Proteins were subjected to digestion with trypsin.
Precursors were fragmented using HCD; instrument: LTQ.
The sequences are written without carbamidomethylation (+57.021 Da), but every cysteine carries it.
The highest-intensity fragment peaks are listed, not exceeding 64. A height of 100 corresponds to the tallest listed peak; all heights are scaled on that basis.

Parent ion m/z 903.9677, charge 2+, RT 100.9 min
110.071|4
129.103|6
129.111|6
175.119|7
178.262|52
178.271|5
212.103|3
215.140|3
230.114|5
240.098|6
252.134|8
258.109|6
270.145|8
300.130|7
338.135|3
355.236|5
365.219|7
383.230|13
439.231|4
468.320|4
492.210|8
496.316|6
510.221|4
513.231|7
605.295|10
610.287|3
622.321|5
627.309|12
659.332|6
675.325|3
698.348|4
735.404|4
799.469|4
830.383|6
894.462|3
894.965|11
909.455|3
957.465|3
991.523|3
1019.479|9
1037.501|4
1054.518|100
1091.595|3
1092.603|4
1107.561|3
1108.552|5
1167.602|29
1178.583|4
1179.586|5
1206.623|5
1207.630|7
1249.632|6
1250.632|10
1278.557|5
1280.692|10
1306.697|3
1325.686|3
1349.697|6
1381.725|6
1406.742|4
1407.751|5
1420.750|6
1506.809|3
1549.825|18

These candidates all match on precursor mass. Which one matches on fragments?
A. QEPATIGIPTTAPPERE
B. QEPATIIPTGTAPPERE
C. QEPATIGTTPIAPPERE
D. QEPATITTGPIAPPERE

Answer: B (QEPATIIPTGTAPPERE). A count of matched b and y ions gives 7 for A, 9 for B, 7 for C and 7 for D.

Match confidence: 99%
Peaks accounted for: y5 at 627.309, y6 at 698.348, y9 at 957.465, y10 at 1054.518, y11 at 1167.602, y12 at 1280.692, y13 at 1381.725, y15 at 1549.825, b2 at 258.109, y4-NH3 at 513.231, y5-NH3 at 610.287, y10-NH3 at 1037.501, b2-H2O at 240.098, b3-NH3 at 338.135, b5-NH3 at 510.221, b6-H2O at 622.321, b7-H2O at 735.404, a2 at 230.114, precursor-H2O++ at 894.965, TI internal at 215.140, PAT-H2O internal at 252.134, PAT internal at 270.145, PATI internal at 383.230, PATII internal at 496.316